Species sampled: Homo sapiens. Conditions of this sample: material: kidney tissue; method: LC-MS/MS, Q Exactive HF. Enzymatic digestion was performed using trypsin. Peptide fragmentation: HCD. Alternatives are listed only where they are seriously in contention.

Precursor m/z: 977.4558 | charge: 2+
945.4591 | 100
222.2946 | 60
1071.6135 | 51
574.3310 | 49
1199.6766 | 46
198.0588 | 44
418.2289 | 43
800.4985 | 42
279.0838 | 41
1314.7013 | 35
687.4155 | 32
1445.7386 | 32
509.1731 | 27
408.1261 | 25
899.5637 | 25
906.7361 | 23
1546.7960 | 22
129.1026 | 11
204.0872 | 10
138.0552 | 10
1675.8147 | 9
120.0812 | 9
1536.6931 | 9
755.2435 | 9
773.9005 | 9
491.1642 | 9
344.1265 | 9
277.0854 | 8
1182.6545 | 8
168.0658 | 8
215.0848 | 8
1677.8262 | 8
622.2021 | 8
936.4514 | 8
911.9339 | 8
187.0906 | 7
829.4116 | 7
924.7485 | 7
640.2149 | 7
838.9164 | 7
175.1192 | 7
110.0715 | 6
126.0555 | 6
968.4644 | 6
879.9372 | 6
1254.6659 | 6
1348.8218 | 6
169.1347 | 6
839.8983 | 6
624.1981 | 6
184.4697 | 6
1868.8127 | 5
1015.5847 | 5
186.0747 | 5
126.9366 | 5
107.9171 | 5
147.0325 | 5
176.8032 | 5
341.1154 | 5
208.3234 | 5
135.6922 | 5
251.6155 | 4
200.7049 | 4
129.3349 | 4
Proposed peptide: MM(ox)ETMDQGDVIIRPSSK 80% / M(ox)METMDQGDVIIRPSSK 15%
The fragments leave the site open.
Protein match: Transcription elongation factor SPT6 (SUPT6H, Q7KZ85); Position in protein: 1346-1362
Matched peaks, taking the likeliest candidate: 945.4591 -> precursor-CH4SO++; 1071.6135 -> y10; 574.3310 -> y5; 1199.6766 -> y11; 418.2289 -> y4; 800.4985 -> y7; 279.0838 -> b2; 1314.7013 -> y12; 687.4155 -> y6; 1445.7386 -> y13; 509.1731 -> b4; 408.1261 -> b3; 899.5637 -> y8; 1546.7960 -> y14; 129.1026 -> y1-H2O; 1675.8147 -> y15; 1536.6931 -> b13; 755.2435 -> b6; 773.9005 -> y14++; 491.1642 -> b4-H2O; 344.1265 -> b3-CH4SO; 277.0854 -> internal M(ox)E; 1182.6545 -> y11-NH3; 215.0848 -> b2-CH4SO; 622.2021 -> b5-H2O; 911.9339 -> y16++; 829.4116 -> y15-H2O++; 640.2149 -> b5; 968.4644 -> precursor-H2O++; 879.9372 -> y16-CH4SO++